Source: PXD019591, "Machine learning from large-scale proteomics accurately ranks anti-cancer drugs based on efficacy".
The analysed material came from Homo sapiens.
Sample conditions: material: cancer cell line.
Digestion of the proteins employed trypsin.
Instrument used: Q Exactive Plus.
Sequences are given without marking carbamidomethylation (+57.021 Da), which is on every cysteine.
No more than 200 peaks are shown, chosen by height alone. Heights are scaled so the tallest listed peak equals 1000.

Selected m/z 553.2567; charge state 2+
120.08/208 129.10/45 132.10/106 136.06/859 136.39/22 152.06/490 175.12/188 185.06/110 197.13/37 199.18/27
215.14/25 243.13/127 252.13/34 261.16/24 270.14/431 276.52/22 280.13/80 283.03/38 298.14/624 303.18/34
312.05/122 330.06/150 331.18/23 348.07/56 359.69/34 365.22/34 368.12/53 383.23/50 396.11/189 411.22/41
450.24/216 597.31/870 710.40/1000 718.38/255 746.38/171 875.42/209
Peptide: S[Phospho]DIIFFQR
Est. probability: 99%
Elemental formula: C48H73N12O16P
Bond coverage: 6 of 7
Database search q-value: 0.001
Organism: Homo sapiens
Stretches of unproven order: S1-D2
Identified fragments: 120.08 (immonium F); 175.12 (y1); 185.06 (b2-98); 261.16 (int IF); 283.03 (b2); 298.14 (b3-98); 303.18 (y2); 368.12 (a3); 396.11 (b3); 411.22 (b4-98); 450.24 (y3); 597.31 (y4); 710.40 (y5)